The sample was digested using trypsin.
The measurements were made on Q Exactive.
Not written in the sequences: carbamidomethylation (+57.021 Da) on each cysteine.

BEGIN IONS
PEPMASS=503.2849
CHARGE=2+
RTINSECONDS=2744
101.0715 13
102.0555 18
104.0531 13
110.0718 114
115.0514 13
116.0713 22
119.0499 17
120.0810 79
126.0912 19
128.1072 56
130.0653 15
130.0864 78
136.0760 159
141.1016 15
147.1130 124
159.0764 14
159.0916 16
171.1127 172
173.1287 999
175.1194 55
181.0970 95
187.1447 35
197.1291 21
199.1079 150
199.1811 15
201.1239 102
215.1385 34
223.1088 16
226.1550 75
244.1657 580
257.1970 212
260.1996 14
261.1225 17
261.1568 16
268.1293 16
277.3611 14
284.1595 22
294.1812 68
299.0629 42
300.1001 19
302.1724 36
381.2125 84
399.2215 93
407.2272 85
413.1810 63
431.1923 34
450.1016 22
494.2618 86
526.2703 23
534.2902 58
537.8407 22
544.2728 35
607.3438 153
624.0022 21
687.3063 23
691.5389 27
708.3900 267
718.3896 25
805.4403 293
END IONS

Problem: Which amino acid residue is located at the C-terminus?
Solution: Lysine [K].

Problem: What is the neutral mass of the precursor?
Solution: Subtract 1.00728 from the m/z and multiply the result by 2: 1004.555 Da.

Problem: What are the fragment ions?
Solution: 147.1130 is y1; 244.1657 is y2; 407.2272 is y3; 494.2618 is y4; 607.3438 is y5; 708.3900 is y6; 805.4403 is y7; 201.1239 is b2; 399.2215 is b4; 130.0864 is y1-NH3; 226.1550 is y2-H2O; 381.2125 is b4-H2O; 173.1287 is a2; 171.1127 is PT-CO internal; 181.0970 is PT-H2O internal; 187.1447 is TL-CO internal; 197.1291 is TL-H2O internal; 199.1079 is PT internal; 215.1385 is TL internal; 261.1225 is YP internal; 284.1595 is TLS-H2O internal; 302.1724 is TLS internal; 136.0760 is Y immonium

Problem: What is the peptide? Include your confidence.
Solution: SLPTLSYPK
Certainty: 99%